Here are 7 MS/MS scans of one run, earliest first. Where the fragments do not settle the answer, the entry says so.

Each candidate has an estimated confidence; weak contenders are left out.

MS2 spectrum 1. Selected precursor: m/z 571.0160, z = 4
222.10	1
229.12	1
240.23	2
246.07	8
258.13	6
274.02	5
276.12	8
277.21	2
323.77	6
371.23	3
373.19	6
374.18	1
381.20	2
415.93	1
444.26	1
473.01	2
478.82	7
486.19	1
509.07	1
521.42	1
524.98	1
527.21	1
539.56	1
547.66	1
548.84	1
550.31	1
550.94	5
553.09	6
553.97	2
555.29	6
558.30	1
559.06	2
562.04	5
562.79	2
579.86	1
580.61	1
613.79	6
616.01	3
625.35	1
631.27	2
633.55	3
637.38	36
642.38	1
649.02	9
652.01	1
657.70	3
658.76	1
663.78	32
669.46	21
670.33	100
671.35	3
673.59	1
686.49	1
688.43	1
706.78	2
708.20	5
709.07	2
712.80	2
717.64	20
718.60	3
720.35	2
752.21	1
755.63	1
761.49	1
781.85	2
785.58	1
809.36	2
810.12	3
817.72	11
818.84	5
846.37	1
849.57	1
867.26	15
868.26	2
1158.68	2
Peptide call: C(cam)LVAM(ox)EKPASTNSDDVRDEK, confident
Assigned peaks: 670.33 y18+++, 637.38 y17+++, 717.64 y13++, 276.12 y2, 246.07 a2, 478.82 y13+++, 258.13 y2-H2O, 323.77 y5++, 274.02 b2, 633.55 y11++, 809.36 b15-H2O++, 381.20 y6++

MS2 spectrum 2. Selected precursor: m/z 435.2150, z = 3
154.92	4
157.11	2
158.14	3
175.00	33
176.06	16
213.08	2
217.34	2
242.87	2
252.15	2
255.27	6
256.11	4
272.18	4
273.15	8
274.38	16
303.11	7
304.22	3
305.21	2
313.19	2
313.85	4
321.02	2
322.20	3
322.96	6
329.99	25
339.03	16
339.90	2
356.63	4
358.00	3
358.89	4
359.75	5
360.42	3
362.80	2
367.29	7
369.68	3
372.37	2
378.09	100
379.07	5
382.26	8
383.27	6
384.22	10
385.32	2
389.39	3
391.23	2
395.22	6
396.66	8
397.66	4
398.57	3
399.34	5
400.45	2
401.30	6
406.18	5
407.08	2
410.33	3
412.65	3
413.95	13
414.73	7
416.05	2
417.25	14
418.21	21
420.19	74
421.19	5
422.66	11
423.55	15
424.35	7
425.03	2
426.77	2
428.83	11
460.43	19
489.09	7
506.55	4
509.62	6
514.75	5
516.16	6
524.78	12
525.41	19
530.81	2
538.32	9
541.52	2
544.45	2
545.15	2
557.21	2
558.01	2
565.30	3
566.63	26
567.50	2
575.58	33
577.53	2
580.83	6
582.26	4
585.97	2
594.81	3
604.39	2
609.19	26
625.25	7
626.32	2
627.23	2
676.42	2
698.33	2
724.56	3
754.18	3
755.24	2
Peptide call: GPTEAD(cam)ELMKR, tentative or GPTEADE(cam)LMKR, doubtful or GPTE(cam)ADELMKR, doubtful
The peaks do not settle the modification site.
Assigned peaks (best match): 378.09 y9-H2O+++, 175.00 y1, 575.58 y9++, 460.43 y7++, 274.38 y4++, 339.03 y5++, 417.25 y3-NH3, 524.78 y8++, 384.22 y9+++, 676.42 y5

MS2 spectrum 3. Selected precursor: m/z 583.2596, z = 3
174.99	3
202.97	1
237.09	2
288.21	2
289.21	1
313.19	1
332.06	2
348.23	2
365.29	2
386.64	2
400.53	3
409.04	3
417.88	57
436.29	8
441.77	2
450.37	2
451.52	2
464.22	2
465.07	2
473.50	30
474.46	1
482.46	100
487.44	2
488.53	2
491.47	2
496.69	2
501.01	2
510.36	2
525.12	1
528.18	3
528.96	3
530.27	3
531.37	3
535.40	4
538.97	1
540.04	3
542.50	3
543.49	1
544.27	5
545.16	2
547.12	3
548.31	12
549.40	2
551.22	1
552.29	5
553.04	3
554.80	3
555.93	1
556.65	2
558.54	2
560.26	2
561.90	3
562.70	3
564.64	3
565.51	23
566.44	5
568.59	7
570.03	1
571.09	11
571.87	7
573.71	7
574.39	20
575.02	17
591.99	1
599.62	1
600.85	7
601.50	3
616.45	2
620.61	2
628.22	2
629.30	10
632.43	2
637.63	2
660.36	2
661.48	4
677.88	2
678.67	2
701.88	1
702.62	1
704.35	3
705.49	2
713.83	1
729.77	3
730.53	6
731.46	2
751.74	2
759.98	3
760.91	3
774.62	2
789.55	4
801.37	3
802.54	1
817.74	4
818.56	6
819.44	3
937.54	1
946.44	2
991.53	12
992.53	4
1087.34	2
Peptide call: NIHESC(cam)MSQIGW(ox)NR, fairly confident
Assigned peaks: 473.50 y3-H2O, 548.31 y4, 629.30 b11++, 600.85 b10++, 730.53 b12++, 789.55 y6, 661.48 y5, 531.37 y4-NH3, 760.91 y12++, 365.29 b3, 348.23 b3-NH3, 549.40 y4 M+1, 474.46 y3-H2O M+1

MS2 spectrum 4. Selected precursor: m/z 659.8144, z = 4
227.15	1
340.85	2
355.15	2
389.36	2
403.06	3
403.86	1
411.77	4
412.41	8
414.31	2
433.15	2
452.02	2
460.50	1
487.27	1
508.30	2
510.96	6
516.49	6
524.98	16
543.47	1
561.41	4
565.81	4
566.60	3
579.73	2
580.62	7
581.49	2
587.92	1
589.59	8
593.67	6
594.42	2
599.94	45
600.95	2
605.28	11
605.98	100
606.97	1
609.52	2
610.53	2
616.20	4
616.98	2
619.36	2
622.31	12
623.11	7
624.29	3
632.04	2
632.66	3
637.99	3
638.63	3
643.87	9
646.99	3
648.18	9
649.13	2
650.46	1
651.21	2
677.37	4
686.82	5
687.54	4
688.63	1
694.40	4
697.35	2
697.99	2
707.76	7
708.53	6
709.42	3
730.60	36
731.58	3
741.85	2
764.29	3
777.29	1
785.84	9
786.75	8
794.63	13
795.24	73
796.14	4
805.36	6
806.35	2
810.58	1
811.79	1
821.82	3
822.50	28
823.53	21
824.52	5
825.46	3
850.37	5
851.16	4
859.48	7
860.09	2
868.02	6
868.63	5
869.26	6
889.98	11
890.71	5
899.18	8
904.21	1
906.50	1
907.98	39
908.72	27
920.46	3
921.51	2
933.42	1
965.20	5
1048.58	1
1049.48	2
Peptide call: KPGMFFNPEESELDLTYGN(deam)RYK, fairly confident
Assigned peaks: 605.98 y15+++, 795.24 y13++, 907.98 y15++, 730.60 y12++, 822.50 b7, 524.98 b9++, 622.31 y10++, 785.84 y13-H2O++ or y19+++, 643.87 y16+++, 899.18 y15-H2O++, 589.59 b10++, 805.36 b7-NH3, 868.02 b15++, 561.41 b5, 414.31 b4, 806.35 b7-NH3 M+1

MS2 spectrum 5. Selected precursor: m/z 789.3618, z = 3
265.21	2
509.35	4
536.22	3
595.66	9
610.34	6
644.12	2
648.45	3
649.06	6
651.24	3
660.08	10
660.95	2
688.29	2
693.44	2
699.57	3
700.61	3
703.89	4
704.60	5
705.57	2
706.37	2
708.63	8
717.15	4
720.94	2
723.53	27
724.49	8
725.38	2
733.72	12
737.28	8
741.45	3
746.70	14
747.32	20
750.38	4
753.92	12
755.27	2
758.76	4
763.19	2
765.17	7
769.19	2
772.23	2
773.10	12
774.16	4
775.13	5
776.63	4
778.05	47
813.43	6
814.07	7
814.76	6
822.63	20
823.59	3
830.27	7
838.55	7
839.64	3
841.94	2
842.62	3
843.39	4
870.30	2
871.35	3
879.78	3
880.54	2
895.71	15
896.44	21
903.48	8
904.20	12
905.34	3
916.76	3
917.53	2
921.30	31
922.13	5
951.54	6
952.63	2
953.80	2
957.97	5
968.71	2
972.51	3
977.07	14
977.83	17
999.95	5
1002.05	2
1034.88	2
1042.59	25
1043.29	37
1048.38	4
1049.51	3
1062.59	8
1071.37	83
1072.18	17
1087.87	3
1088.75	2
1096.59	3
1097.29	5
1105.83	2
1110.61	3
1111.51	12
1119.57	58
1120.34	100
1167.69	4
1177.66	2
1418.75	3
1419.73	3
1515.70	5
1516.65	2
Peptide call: KPGMFFNPEESELDLTYGNR with a sodium ion in place of a proton (+21.982 Da); the site is not settled, fairly confident
Assigned peaks: 1071.37 y18++, 1119.57 y19++, 723.53 y6, 1042.59 y17++, 822.63 b14++ or b7, 977.07 y16++, 773.10 y13++, 903.48 y15++, 708.63 b12++, 838.55 y7, 610.34 y5, 951.54 y8, 509.35 y4, 1167.69 y10, 839.64 y7 M+1, 1096.59 b19++, 265.21 b3-H2O, 952.63 y8 M+1

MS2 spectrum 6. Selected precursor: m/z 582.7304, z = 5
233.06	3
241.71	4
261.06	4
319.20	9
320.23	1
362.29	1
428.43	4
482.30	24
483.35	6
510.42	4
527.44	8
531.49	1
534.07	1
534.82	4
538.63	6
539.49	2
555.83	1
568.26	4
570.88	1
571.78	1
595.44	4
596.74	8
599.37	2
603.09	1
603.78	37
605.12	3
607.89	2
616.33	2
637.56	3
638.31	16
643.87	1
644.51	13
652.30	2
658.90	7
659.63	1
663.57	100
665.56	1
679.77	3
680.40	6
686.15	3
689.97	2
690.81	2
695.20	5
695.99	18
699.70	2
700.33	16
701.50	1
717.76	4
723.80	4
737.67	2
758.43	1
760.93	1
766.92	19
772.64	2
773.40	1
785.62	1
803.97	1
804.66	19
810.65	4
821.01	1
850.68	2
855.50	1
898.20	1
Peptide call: IFTPLLHQIELEK(cam)PKPIPYIYGSR, doubtful or IFTPLLHQIELEKPK(cam)PIPYIYGSR, doubtful or IFTPLLHQIELE(cam)KPKPIPYIYGSR, doubtful
The peaks do not settle the modification site.
Assigned peaks (best match): 482.30 y4, 644.51 b11-H2O++, 319.20 y3, 596.74 b10++, 483.35 y4 M+1, 428.43 y7++, 261.06 b2, 241.71 y4++, 595.44 y5, 810.65 b13++

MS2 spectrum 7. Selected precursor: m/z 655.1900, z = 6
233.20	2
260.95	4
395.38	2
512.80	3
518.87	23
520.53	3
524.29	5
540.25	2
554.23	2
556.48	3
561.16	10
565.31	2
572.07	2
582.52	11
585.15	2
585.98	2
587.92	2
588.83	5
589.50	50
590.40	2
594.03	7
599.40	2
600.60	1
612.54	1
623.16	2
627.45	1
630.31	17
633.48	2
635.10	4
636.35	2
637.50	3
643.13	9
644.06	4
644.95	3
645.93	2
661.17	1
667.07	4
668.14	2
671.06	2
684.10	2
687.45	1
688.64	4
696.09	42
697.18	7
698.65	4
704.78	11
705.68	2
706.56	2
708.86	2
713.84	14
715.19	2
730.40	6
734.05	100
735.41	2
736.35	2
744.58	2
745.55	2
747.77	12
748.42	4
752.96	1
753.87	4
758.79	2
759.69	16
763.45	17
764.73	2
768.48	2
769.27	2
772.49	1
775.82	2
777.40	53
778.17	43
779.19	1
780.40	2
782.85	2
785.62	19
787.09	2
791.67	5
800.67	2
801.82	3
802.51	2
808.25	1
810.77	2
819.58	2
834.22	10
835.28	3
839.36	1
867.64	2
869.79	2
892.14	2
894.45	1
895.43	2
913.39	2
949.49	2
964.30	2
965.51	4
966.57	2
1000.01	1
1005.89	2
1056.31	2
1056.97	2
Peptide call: IFTPLLHQIELEKPKPIPYIYGSRGPTEADELMK with an M+2 precursor, leaning
Assigned peaks: 777.40 y14++, 696.09 y13++, 747.77 b19-H2O+++ or b19-NH3+++, 834.22 y15++, 643.13 y17+++, 233.20 a2

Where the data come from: Sample from Homo sapiens. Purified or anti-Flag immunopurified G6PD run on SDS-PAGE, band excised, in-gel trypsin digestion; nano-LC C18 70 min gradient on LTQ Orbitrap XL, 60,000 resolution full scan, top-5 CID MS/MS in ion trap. Sample conditions: genotype: G6PD site-specific acetyl-lysine K432; extract: in-gel trypsin digest of G6PD band. Proteolysis was carried out with trypsin. Frag. method: CID. MS2 resolution: low (0.5 m/z tolerance).